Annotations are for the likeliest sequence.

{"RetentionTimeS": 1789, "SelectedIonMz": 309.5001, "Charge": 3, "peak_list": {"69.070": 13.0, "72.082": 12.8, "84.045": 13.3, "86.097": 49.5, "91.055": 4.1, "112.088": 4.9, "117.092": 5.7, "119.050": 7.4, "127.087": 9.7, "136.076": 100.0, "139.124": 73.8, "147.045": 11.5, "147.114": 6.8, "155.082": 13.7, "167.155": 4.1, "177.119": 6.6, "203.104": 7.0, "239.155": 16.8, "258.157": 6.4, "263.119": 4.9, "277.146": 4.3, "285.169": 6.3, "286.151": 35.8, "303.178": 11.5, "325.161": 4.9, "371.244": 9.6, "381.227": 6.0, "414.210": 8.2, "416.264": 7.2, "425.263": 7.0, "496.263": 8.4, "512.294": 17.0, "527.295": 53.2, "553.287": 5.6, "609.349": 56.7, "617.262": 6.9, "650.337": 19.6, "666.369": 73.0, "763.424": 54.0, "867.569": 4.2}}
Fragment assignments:
- y3, 425.263
- y4, 512.294
- y5, 609.349
- y6, 666.369
- y7, 763.424
- int(PG-CO), 127.087
- int(PG), 155.082
- immonium L/I, 86.097
- immonium R-NH3, 112.088
- immonium Y, 136.076
Peptide call: YPGPSHRI
Estimated probability: 0.99
Next best: none found
Modified residues: none | Elemental formula: C42H63N13O11 | Monoisotopic mass: 925.4770 Da | Precursor error: +1.6 ppm | Backbone bonds with an ion: 5 of 7 | Protein: Septin-7 (SEPTIN7, Q16181) | Residues: 80-87 | Measured neutral mass: 925.478 Da | Stretches of unproven order: H6-I8

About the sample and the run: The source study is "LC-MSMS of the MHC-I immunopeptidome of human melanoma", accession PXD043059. Sample organism: Homo sapiens. Undigested sample; no protease applied. Instrument | orbitrap.